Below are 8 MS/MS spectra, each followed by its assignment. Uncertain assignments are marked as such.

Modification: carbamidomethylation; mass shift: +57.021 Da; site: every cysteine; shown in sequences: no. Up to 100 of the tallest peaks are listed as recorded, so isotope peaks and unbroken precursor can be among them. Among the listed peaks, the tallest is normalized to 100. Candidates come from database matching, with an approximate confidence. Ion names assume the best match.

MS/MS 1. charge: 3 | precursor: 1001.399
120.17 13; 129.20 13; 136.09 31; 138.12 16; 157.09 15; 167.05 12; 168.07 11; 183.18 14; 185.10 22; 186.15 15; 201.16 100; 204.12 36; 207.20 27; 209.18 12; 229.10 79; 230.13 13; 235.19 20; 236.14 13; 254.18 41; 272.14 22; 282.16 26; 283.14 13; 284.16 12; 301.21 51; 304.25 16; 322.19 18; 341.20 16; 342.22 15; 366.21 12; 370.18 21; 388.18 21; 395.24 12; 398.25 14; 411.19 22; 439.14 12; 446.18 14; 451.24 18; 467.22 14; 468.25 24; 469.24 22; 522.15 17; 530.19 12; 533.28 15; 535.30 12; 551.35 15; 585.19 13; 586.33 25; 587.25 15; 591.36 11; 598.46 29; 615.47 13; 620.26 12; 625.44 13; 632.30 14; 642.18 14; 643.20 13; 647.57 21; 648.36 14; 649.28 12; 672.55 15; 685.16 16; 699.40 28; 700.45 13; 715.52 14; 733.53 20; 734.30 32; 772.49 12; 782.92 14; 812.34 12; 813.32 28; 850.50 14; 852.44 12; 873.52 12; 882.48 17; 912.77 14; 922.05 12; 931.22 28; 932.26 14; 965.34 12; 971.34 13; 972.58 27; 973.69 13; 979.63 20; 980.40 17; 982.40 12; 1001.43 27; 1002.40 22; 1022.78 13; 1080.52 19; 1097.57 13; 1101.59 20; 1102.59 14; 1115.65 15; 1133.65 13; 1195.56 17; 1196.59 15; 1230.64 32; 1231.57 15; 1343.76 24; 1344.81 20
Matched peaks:
ion	m/z
y2	204.12
y3	301.21
y4	468.25
y7	813.32
y13^2	734.30
y14^2	782.92
b2	235.19
b3	322.19
b5	632.30
y4-H3PO4	370.18
y11-H3PO4	1195.56
b4-H2O	467.22
a2	207.20
Imm-F	120.17
Imm-Y	136.09
Putative peptide: AYSYFASSSPPLS[Phospho]PSSPSES[Phospho]PTFS[Phospho]PGK
How sure: 65%
Other contenders: AYSYFASSSPPLSPSS[Phospho]PSES[Phospho]PTFS[Phospho]PGK (20%); AYSYFASSSPPLSPS[Phospho]SPSES[Phospho]PTFS[Phospho]PGK (5%)

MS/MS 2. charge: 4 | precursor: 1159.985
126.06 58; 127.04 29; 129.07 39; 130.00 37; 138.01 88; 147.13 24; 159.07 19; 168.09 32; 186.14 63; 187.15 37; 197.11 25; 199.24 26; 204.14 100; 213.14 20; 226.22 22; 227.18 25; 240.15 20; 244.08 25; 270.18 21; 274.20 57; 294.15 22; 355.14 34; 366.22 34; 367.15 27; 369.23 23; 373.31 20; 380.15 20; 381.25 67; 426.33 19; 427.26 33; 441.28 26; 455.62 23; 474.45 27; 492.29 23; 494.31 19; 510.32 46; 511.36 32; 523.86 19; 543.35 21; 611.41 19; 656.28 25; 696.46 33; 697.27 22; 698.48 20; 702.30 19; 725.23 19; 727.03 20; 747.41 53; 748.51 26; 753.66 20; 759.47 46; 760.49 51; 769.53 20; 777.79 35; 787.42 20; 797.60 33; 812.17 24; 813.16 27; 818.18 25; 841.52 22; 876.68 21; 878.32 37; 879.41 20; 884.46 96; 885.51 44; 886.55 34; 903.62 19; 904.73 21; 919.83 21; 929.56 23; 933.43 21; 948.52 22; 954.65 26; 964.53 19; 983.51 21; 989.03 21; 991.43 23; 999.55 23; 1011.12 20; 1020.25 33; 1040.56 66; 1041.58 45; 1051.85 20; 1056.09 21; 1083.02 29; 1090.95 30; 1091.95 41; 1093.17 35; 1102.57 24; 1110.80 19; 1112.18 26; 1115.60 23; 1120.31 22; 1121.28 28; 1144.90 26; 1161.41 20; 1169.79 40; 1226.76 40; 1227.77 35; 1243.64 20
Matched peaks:
ion	m/z
y1	147.13
y2	294.15
y3	381.25
y4	510.32
y5	696.46
y6	797.60
y7	884.46
y8	983.51
y9	1040.56
y11	1226.76
y18^2	989.03
b3	373.31
b7	747.41
b22^2	1090.95
y1-H2O	129.07
b2-H2O	226.22
b2-NH3	227.18
y4-H2O or y8^2	492.29
Imm-W	159.07
b7+i	748.51
y7+i	885.51
y9+i	1041.58
y11+i	1227.77
Putative peptide: DKETGTDGILAGSQEHDPGQGSSS[Phospho]PEQAGS[Phospho]PTEGEGVSTWESFK
How sure: 35%
Other contenders: DKETGTDGILAGSQEHDPGQGSS[Phospho]SPEQAGS[Phospho]PTEGEGVSTWESFK (10%); DKETGTDGILAGSQEHDPGQGSS[Phospho]S[Phospho]PEQAGSPTEGEGVSTWESFK (10%); DKETGTDGILAGSQEHDPGQGS[Phospho]SSPEQAGS[Phospho]PTEGEGVSTWESFK (5%)

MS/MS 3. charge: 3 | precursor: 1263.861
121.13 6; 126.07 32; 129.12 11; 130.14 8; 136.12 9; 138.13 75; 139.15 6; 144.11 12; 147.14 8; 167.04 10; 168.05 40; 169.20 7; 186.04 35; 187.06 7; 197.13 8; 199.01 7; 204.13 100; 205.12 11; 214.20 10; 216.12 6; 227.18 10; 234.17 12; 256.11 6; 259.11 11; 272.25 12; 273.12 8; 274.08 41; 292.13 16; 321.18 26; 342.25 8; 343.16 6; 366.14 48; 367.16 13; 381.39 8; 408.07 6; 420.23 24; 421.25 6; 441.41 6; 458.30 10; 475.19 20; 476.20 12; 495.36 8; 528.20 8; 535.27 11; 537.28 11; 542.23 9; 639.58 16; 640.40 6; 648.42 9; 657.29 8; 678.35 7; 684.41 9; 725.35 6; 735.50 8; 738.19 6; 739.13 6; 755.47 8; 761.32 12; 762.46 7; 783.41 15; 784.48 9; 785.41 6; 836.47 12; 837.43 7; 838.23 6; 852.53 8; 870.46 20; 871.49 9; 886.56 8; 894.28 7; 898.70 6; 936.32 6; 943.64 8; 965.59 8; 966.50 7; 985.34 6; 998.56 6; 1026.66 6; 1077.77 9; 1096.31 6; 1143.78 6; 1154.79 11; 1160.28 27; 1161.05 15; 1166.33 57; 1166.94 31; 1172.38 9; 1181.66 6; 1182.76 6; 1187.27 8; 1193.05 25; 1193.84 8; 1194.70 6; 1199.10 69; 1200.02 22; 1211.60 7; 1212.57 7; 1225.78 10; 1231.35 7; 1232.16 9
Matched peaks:
ion	m/z
y1	147.14
y2	234.17
y3	321.18
y4	420.23
y5	535.27
y6	648.42
y7	735.50
y8	836.47
y9	965.59
y12^2	639.58
y31^3	1225.78
b2	272.25
b3	458.30
b5	684.41
b6	783.41
b7	870.46
b10	1211.60
y1-H2O	129.12
y2-H2O	216.12
y16-H3PO4^2	886.56
b4-H2O	537.28
b13-H3PO4^2 or a6	755.47
y4+i	421.25
b6+i	784.48
y8+i	837.43
b7+i	871.49
b10+i	1212.57
Putative peptide: DRWPEVSPEDTQS[Phospho]LSLS[Phospho]EES[Phospho]PSKETSLDVSSK
How sure: 25%
Other contenders: DRWPEVSPEDT[Phospho]QSLSLS[Phospho]EES[Phospho]PSKETSLDVSSK (20%); DRWPEVSPEDTQSLS[Phospho]LS[Phospho]EES[Phospho]PSKETSLDVSSK (15%); DRWPEVSPEDTQS[Phospho]LS[Phospho]LSEES[Phospho]PSKETSLDVSSK (15%)

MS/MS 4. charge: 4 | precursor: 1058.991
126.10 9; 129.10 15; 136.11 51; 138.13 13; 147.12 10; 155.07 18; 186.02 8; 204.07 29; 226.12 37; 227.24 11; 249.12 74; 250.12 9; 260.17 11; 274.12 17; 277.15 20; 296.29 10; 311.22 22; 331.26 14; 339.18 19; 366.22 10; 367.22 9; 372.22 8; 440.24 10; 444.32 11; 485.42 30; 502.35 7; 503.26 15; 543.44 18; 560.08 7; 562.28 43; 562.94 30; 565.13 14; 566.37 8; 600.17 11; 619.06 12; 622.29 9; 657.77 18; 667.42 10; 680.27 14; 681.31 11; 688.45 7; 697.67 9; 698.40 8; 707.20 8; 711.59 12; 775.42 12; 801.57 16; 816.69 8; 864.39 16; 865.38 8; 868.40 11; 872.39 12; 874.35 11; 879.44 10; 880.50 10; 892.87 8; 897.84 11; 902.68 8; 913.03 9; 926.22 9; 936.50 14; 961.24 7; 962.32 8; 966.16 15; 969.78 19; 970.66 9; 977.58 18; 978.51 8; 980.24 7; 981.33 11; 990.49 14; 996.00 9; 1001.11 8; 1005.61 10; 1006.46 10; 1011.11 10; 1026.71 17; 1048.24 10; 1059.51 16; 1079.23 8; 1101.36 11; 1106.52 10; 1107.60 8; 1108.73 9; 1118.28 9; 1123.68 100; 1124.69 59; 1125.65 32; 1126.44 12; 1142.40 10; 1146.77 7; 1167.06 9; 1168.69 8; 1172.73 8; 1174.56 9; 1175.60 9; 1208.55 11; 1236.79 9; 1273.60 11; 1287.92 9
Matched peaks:
ion	m/z
y1	147.12
y3	331.26
y4	444.32
y6	688.45
y7	801.57
y9	969.78
y10	1026.71
y11	1123.68
y11^2	562.28
y12	1236.79
y12^2	619.06
y21^2	1167.06
b2	277.15
b5	502.35
a2	249.12
y2 or b2-NH3	260.17
Imm-Y	136.11
y9+i	970.66
y11+i	1124.69
Putative peptide: YLPGAITS[Phospho]PDEHILTPDSSFS[Phospho]KS[Phospho]PESLPGPALEDIAIK
How sure: 25%
Other contenders: YLPGAITS[Phospho]PDEHILTPDS[Phospho]SFSKS[Phospho]PESLPGPALEDIAIK (15%); YLPGAITS[Phospho]PDEHILTPDSS[Phospho]FSKS[Phospho]PESLPGPALEDIAIK (10%); YLPGAIT[Phospho]SPDEHILTPDSSFS[Phospho]KS[Phospho]PESLPGPALEDIAIK (5%)

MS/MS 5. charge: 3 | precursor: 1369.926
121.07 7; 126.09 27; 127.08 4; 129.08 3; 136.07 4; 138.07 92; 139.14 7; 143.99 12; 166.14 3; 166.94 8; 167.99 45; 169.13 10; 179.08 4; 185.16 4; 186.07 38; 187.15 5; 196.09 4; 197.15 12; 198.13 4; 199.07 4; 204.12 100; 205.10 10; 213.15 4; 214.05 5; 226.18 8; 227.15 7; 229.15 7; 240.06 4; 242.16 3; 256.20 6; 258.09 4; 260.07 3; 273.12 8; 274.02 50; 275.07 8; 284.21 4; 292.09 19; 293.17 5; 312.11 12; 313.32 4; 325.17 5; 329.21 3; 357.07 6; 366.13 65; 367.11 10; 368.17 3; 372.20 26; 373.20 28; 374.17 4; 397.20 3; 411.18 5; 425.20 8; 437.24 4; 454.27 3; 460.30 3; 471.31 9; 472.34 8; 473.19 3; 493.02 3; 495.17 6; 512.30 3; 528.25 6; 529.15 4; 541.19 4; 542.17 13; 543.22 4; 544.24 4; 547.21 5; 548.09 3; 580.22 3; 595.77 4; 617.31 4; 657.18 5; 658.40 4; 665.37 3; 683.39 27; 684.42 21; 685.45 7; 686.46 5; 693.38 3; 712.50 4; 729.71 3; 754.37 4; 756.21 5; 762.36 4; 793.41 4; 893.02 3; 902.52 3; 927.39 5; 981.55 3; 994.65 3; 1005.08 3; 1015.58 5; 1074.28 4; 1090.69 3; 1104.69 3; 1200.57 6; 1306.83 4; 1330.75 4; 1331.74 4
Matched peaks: none made
Putative peptide: unassigned

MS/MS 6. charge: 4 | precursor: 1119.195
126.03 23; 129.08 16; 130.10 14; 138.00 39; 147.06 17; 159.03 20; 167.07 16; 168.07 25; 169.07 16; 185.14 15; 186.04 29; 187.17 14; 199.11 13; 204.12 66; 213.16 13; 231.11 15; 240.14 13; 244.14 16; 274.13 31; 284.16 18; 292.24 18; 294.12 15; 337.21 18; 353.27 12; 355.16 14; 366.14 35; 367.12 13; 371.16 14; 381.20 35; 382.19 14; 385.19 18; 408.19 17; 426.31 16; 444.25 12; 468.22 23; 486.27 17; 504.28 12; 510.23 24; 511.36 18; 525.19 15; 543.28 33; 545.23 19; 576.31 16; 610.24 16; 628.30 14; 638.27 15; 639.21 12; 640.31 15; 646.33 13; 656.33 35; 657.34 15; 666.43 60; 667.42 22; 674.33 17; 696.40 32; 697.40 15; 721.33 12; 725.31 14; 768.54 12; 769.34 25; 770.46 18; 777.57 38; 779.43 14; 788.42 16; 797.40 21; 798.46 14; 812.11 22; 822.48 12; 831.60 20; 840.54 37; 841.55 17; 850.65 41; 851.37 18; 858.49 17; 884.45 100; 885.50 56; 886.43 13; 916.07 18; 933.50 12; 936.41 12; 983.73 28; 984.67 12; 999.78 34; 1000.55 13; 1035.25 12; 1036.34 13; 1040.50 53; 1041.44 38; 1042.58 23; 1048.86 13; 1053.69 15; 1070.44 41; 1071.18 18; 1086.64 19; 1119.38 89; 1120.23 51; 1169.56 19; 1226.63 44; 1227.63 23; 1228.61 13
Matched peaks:
ion	m/z
y1	147.06
y2	294.12
y3	381.20
y4	510.23
y5	696.40
y6	797.40
y7	884.45
y9	1040.50
y10	1169.56
y11	1226.63
b2	231.11
b5	504.28
b7	674.33
b9	858.49
y6-H2O	779.43
b2-H2O	213.16
b4-H2O	371.16
b5-H2O	486.27
b6-H2O	543.28
b7-H2O	656.33
a7	646.33
Imm-W	159.03
b7-H2O+i	657.34
y5+i	697.40
y6+i	798.46
y7+i	885.50
y9+i	1041.44
y11+i	1227.63
Putative peptide: ETGTDGILAGSQEHDPGQGSSS[Phospho]PEQAGS[Phospho]PT[Phospho]EGEGVSTWESFK
How sure: 50%
Other contenders: ETGTDGILAGSQEHDPGQGS[Phospho]SSPEQAGS[Phospho]PT[Phospho]EGEGVSTWESFK (15%); ETGTDGILAGSQEHDPGQGSS[Phospho]SPEQAGS[Phospho]PT[Phospho]EGEGVSTWESFK (15%); ETGTDGILAGS[Phospho]QEHDPGQGSSSPEQAGS[Phospho]PT[Phospho]EGEGVSTWESFK (5%)

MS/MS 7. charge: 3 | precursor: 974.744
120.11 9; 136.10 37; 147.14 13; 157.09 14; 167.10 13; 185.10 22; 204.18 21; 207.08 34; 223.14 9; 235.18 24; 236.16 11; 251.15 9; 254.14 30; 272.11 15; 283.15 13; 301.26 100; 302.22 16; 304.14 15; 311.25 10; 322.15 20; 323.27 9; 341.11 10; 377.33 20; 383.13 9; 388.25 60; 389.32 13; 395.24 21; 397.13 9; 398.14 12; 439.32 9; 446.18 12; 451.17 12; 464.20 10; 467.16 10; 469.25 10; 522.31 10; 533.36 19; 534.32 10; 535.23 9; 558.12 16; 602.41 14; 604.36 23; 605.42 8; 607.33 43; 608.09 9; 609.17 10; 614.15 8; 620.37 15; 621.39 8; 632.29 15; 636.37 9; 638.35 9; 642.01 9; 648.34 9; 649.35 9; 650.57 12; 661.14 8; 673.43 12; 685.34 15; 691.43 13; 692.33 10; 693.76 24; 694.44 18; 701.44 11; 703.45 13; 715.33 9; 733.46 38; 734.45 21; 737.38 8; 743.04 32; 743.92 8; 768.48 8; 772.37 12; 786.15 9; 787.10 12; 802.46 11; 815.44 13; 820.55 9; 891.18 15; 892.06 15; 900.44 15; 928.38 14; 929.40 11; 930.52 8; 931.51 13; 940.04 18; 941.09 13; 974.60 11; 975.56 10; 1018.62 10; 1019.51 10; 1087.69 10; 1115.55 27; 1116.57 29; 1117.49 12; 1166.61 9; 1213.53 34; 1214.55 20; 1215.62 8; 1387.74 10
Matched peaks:
ion	m/z
y1	147.14
y2	204.18
y3	301.26
y4	388.25
y6	636.37
y7	733.46
y8	900.44
y10	1116.57
y11	1213.53
y11^2	607.33
y13^2	694.44
y14^2	743.04
y18^2	940.04
b2	235.18
b3	322.15
b5	632.29
b6	703.45
b14^2	768.48
y8-H3PO4	802.46
y9-H3PO4	931.51
y11-H3PO4	1115.55
y15-H3PO4^2	737.38
b3-H2O	304.14
b7-H2O	772.37
a2	207.08
a5	604.36
b6-H2O or y13-H2O^2	685.34
Imm-F	120.11
Imm-Y	136.10
y4+i	389.32
y7+i	734.45
y10+i	1117.49
y11+i	1214.55
Putative peptide: AYSYFASSS[Phospho]PPLSPSSPSES[Phospho]PTFSPGK
How sure: 70%
Other contenders: AYSYFASS[Phospho]SPPLSPSSPSES[Phospho]PTFSPGK (10%); AYSYFAS[Phospho]SSPPLSPSSPSES[Phospho]PTFSPGK (10%)

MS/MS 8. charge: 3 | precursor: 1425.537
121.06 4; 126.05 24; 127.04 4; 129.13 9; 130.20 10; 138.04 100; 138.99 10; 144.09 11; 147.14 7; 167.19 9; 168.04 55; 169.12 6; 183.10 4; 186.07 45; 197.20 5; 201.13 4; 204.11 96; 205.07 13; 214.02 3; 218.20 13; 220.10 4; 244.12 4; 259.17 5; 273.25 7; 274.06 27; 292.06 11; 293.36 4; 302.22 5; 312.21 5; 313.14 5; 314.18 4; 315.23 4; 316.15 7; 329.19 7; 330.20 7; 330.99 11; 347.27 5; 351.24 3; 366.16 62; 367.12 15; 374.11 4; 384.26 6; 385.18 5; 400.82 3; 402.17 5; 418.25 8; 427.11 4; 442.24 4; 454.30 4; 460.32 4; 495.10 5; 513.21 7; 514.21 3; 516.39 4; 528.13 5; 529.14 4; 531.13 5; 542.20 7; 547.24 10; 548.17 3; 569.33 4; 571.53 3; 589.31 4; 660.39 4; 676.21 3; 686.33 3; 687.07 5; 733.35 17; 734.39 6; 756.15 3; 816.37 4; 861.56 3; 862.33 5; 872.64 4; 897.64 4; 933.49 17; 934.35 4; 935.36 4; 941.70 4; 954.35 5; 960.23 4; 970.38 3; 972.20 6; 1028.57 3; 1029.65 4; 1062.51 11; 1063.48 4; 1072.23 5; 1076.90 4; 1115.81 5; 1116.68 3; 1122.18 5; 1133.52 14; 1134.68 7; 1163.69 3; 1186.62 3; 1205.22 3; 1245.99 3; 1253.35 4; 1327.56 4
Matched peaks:
ion	m/z
y1	147.14
y2	218.20
y3	347.27
y4	418.25
y5	547.24
y5^2	274.06
y7	733.35
y8	862.33
y9	933.49
y10	1062.51
y11	1133.52
b4	402.17
b5	531.13
b6	660.39
b12	1327.56
y1-H2O	129.13
y1-NH3	130.20
y3-H2O	329.19
b2-NH3	186.07
b3-H2O	313.14
b5-H2O	513.21
b19-H3PO4^2	1028.57
b6^2 or b3	330.99
y5+i	548.17
y7+i	734.39
y9+i	934.35
y10+i	1063.48
y11+i	1134.68
Putative peptide: SDQAEEGGS[Phospho]EKEGSS[Phospho]EKEEGEQEEGETEAEAEGEEAEAK
How sure: 25%
Other contenders: SDQAEEGGS[Phospho]EKEGSSEKEEGEQEEGET[Phospho]EAEAEGEEAEAK (20%); SDQAEEGGS[Phospho]EKEGS[Phospho]SEKEEGEQEEGETEAEAEGEEAEAK (20%); SDQAEEGGSEKEGS[Phospho]S[Phospho]EKEEGEQEEGETEAEAEGEEAEAK (10%)

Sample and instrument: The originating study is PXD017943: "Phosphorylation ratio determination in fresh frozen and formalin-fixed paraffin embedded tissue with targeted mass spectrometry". The sample was prepared from Homo sapiens. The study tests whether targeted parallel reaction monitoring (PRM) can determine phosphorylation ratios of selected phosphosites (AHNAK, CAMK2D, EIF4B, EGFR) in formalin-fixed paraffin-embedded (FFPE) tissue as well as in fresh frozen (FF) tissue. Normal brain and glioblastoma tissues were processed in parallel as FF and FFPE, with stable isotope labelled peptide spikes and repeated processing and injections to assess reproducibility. The instrument was Orbitrap Fusion Lumos. The fragment scans are low resolution (about ±0.5 m/z).